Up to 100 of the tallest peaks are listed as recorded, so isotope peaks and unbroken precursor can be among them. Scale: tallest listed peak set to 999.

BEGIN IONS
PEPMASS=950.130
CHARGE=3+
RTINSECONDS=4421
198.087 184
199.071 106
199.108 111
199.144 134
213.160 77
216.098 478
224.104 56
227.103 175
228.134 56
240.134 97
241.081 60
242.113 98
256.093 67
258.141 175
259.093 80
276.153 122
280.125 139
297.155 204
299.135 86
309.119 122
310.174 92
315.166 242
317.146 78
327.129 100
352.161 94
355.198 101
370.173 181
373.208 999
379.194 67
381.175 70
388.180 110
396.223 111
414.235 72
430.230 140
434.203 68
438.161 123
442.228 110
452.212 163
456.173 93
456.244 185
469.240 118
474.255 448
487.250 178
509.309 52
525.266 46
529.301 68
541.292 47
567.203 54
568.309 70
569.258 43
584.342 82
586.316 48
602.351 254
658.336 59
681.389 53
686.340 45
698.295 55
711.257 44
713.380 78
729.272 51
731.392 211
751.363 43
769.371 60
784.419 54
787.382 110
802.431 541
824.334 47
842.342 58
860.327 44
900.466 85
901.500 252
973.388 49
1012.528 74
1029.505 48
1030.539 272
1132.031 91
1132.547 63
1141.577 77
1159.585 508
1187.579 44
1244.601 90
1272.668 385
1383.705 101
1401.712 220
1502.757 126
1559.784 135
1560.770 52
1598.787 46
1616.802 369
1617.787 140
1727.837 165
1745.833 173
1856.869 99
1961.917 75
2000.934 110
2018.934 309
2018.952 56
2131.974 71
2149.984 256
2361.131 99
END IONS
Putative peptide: ATSQVVLMGSEEGGTEIEEVAEKTPEK
P(correct): 99%
PTMs: none; Calculated monoisotopic mass: 2847.3695 Da; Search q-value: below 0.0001; Organism: Priestia megaterium; Precursor neutral mass: 2847.368 Da
Peak identities: 276.153 = y2; 373.208 = y3; 474.255 = y4; 602.351 = y5; 731.392 = y6; 802.431 = y7; 901.500 = y8; 1030.539 = y9; 1159.585 = y10; 1272.668 = y11; 1401.712 = y12; 1502.757 = y13; 1559.784 = y14; 1616.802 = y15; 1745.833 = y16; 1961.917 = y18; 2018.934 = y19; 2149.984 = y20; 1132.031 = y21++; 388.180 = b4; 487.250 = b5; 586.316 = b6; 355.198 = y3-H2O; 456.244 = y4-H2O; 584.342 = y5-H2O; 713.380 = y6-H2O; 784.419 = y7-H2O; 1012.528 = y9-H2O; 1141.577 = y10-H2O; 1383.705 = y12-H2O; 1598.787 = y15-H2O; 1727.837 = y16-H2O; 1856.869 = y17-H2O; 2000.934 = y19-H2O; 2131.974 = y20-H2O; 242.113 = b3-H2O; 370.173 = b4-H2O; 469.240 = b5-H2O; 568.309 = b6-H2O; 681.389 = b7-H2O; 198.087 = int SQ-H2O; 199.108 = int TP; 199.144 = int VV; 213.160 = int VL; 216.098 = int SQ; 227.103 = int PE; 228.134 = int QV; 241.081 = int EE-H2O; 259.093 = int EE; 297.155 = int SQV-H2O; 299.135 = int TSQ-H2O; 315.166 = int SQV; 317.146 = int TSQ; 414.235 = int SQVV; 430.230 = int AEKT

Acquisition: The sample derives from Priestia megaterium NBRC 15308 = ATCC 14581. Recorded for this sample: strain: NBRC 15308 (ATCC 14581). Digestion: trypsin. MS instrument: Q Exactive.